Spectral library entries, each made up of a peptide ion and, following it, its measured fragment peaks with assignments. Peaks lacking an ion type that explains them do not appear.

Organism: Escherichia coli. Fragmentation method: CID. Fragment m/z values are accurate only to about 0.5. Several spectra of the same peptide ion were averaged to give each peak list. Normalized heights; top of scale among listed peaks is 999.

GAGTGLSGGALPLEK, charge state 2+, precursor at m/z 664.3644
389.10 23 y3
457.20 66 b6
486.20 840 y4
487.30 156 y4 iso1
526.10 339 b7-H2O
527.10 72 b7-H2O iso1
599.30 226 y5
601.40 162 b8
655.00 999 precursor-H2O(2+)
727.30 293 y7
728.40 104 y7 iso1
729.50 147 b10
784.40 645 y8
785.50 325 y8 iso1
842.30 352 b11
843.20 124 b11 iso1
871.80 450 y9
1052.70 64 b13
1163.40 74 b14-H2O
ID confidence: 0.99

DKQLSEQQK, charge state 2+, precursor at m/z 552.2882
226.10 310 b2-H2O
275.10 51 y2
372.30 226 b3
385.20 36 y3-H2O
403.20 99 y3
467.40 80 b4-H2O
468.40 107 b4-NH3
485.30 222 b4
494.90 757 y8(2+)
532.30 196 y4
543.60 999 precursor-H2O(2+)
572.40 52 b5
619.40 698 y5
620.50 234 y5 iso1
683.50 44 b6-H2O
701.40 185 b6
714.50 36 y6-H2O
732.50 504 y6
733.50 120 y6 iso1
811.50 63 b7-H2O
842.60 103 y7-H2O
860.60 386 y7
861.60 158 y7 iso1
ID confidence: 0.99

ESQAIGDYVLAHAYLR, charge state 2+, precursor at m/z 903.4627
327.10 122 b3-H2O
398.10 173 b4-H2O
416.20 81 b4
451.40 98 y3
511.30 111 b5-H2O
522.30 210 y4
523.40 55 y4 iso1
529.20 49 b5
553.50 48 y9(2+)
639.40 80 y11(2+)
659.40 487 y5
660.40 145 y5 iso1
683.30 50 b7-H2O
696.00 130 y12(2+)
730.40 551 y6
839.30 125 y15(2+)
843.50 562 y7
844.50 212 y7 iso1
847.30 42 b8-NH3
864.40 46 b8
942.60 244 y8
943.60 128 y8 iso1
945.40 87 b9-H2O
963.40 57 b9
1058.50 52 b10-H2O
1076.50 54 b10
1105.60 474 y9
1106.60 257 y9 iso1
1147.50 44 b11
1220.50 139 y10
1221.60 87 y10 iso1
1266.50 56 b12-H2O
1277.60 999 y11
1278.60 602 y11 iso1
1284.70 120 b12
1285.60 61 b12 iso1
1355.60 63 b13
1356.60 50 b13 iso1
1390.70 170 y12
1391.60 115 y12 iso1
1461.80 58 y13
1462.70 60 y13 iso1
1631.70 48 b15
ID confidence: 0.99